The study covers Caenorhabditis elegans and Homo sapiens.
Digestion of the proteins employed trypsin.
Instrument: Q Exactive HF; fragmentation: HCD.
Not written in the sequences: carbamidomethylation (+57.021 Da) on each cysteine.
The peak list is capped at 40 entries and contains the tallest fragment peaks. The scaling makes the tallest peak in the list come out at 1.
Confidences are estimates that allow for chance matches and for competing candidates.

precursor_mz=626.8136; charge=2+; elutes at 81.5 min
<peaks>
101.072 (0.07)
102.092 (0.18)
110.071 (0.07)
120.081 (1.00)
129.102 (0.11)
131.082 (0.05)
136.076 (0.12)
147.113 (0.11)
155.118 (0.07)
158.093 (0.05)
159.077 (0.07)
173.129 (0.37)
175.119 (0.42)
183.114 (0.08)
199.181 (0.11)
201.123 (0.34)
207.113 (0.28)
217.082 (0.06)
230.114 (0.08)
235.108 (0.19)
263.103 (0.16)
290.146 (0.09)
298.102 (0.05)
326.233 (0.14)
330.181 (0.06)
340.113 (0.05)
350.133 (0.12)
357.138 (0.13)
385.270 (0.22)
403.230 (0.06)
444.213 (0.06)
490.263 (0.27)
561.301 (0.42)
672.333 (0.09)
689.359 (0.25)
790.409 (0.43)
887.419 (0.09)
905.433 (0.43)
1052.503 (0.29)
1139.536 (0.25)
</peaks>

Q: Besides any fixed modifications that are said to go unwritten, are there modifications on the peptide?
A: No, none.

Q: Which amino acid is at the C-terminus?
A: R (arginine).

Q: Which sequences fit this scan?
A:
1. LSFDTQASIDR: 0.99

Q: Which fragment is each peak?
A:
175.119	y1
290.146	y2
403.230	y3
490.263	y4
561.301	y5
689.359	y6
790.409	y7
905.433	y8
1052.503	y9
1139.536	y10
201.123	b2
158.093	y1-NH3
672.333	y6-NH3
887.419	y8-H2O
444.213	y8-H2O^2+
183.114	b2-H2O
330.181	b3-H2O
173.129	a2
131.082	int. AS-CO
159.077	int. AS
207.113	int. SF-CO
217.082	int. DT
230.114	int. TQ
235.108	int. SF
263.103	int. FD
350.133	int. SFD
101.072	imm(Q)
120.081	imm(F)